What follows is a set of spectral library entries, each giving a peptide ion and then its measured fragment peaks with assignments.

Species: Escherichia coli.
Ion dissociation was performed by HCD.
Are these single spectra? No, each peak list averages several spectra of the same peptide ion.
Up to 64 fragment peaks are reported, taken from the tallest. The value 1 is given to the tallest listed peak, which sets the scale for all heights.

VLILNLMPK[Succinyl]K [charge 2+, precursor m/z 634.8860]
101.071 [0.163]
103.055 [0.052]
104.053 [0.064] "imm(M)"
110.072 [0.110]
120.081 [1.000]
124.490 [0.055]
124.509 [0.062]
124.517 [0.073]
124.529 [0.068]
124.538 [0.192]
124.544 [0.057]
124.549 [0.126]
124.563 [0.119]
129.102 [0.071] "y(1)-18"
130.086 [0.054] "y(1)-17"
136.076 [0.413]
147.113 [0.112] "y(1)"
175.119 [0.123]
183.149 [0.056]
185.165 [0.594] "a(2)"
187.144 [0.068]
199.180 [0.594]
200.103 [0.058]
213.160 [0.829] "b(2)"
221.128 [0.071]
226.118 [0.105]
250.118 [0.087]
278.113 [0.052]
281.222 [0.056]
288.203 [0.127]
292.129 [0.057]
294.181 [0.137]
298.176 [0.058]
301.786 [0.190]
325.187 [0.090]
326.171 [0.152]
326.244 [0.209] "b(3)"
372.260 [0.111]
375.224 [0.069] "y(2)"
391.197 [0.105]
396.224 [0.053]
454.266 [0.064] "y(3)-18"
457.212 [0.049] "int(MPK[Succinyl])"
472.277 [0.964] "y(3)"
509.308 [0.049]
546.289 [0.125]
552.266 [0.066]
578.328 [0.090]
596.340 [0.118]
603.317 [0.232] "y(4)"
651.335 [0.098]
675.332 [0.118]
716.400 [0.099] "y(5)"
764.417 [0.065]
776.378 [0.240]
806.476 [0.057]
830.445 [0.210] "y(6)"
847.416 [0.176]
889.514 [0.096]
927.482 [0.054]
943.529 [0.212] "y(7)"
994.479 [0.084]
1041.527 [0.142]
1056.608 [0.087] "y(8)"
Match probability: 99%

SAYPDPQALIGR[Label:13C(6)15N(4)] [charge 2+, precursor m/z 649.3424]
90.095 [0.036]
91.054 [0.119]
92.564 [0.021]
101.071 [0.038] "imm(Q)"
102.055 [0.018]
110.071 [0.060]
115.087 [0.053]
119.049 [0.066]
120.081 [0.063]
120.095 [0.019]
129.102 [0.047]
131.081 [0.077] "a(2)"
136.075 [1.000] "imm(Y)"
137.116 [0.030]
141.102 [0.028]
143.118 [0.013]
155.081 [0.017]
157.060 [0.013]
159.076 [0.054] "b(2)"
159.091 [0.014]
167.081 [0.014]
167.092 [0.017]
167.103 [0.029]
169.097 [0.020]
169.133 [0.031]
173.128 [0.028]
175.118 [0.028]
183.112 [0.015]
185.092 [0.087]
185.127 [0.109] "y(1)"
185.164 [0.013]
197.128 [0.024]
198.123 [0.026] "int(PQ-28)"
199.180 [0.027]
200.139 [0.017]
201.123 [0.020]
215.139 [0.017]
224.124 [0.021]
226.118 [0.115] "int(PQ)"
230.077 [0.027]
233.128 [0.021] "int(YP-28)"
242.148 [0.065] "y(2)"
261.123 [0.014] "int(YP)"
282.179 [0.015]
297.155 [0.111] "int(PQA)"
337.208 [0.016]
355.232 [0.053] "y(3)"
374.223 [0.025] "y(7)-17(2+)"
376.149 [0.015] "int(YPD)"
382.243 [0.023]
382.735 [0.079] "y(7)(2+)"
410.239 [0.077] "int(PQAL)"
412.182 [0.015] "int(DPQA)"
468.315 [0.058] "y(4)"
509.234 [0.019] "int(PDPQA)"
523.323 [0.021] "int(PQALI)"
539.353 [0.165] "y(5)"
622.318 [0.014] "int(PDPQAL)"
667.411 [0.080] "y(6)"
746.443 [0.030]
763.462 [0.051]
764.463 [0.740] "y(7)"
879.490 [0.034] "y(8)"
976.542 [0.078] "y(9)"
Match probability: 99%